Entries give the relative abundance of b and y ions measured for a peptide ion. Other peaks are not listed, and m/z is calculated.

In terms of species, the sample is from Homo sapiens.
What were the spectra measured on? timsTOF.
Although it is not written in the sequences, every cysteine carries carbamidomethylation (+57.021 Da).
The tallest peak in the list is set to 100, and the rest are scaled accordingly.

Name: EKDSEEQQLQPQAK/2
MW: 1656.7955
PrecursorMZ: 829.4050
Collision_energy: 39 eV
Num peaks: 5
443.261 60 y4
571.320 100 y5
684.404 27 y6
812.462 39 y7
1069.564 30 y9

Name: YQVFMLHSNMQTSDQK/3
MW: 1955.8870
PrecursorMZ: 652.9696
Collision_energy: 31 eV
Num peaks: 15
292.129 54 b2
390.198 59 y3
391.198 61 b3
477.230 41 y4
578.278 61 y5
588.259 45 y10^2
626.286 70 b10^2
644.801 35 y11^2
710.321 76 y12^2
783.856 75 y13^2
784.355 83 b13^2
833.390 100 y14^2
897.419 87 y15^2
951.420 85 y8
1038.452 48 y9

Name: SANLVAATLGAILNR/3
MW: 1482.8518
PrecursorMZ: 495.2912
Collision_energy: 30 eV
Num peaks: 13
273.119 50 b3
289.162 69 y2
386.203 34 b4
402.246 32 y3
485.272 57 b5
515.330 100 y4
556.309 32 b6
586.367 47 y5
643.389 85 y6
728.394 40 b8
756.473 47 y7
857.520 28 y8
999.595 44 y10

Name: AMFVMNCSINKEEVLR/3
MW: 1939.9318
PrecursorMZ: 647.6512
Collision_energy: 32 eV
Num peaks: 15
350.153 47 b3
449.222 83 b4
544.309 33 y9^2
580.262 14 b5
624.324 79 y10^2
645.357 36 y5
681.346 77 y11^2
713.320 23 b12^2
746.866 100 y12^2
773.452 77 y6
796.400 47 y13^2
854.336 32 b7
869.934 75 y14^2
887.495 57 y7
1087.611 16 y9

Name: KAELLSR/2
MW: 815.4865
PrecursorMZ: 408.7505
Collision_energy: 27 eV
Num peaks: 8
175.119 37 y1
329.182 22 b3
375.235 20 y3
488.319 8 y4
555.350 32 b5
617.362 90 y5
642.382 23 b6
688.399 100 y6

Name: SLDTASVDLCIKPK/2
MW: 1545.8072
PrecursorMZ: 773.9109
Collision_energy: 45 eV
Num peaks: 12
244.166 65 y2
372.261 69 y3
417.198 61 b4
485.345 69 y4
645.375 79 y5
758.459 12 y6
789.362 21 b8
873.486 74 y7
972.555 68 y8
1059.587 36 y9
1130.624 100 y10
1346.698 39 y12

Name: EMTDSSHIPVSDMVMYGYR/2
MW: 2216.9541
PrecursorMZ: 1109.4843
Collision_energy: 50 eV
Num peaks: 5
564.197 80 b5
788.288 60 b7
901.372 12 b8
1220.544 78 y10
1317.597 100 y11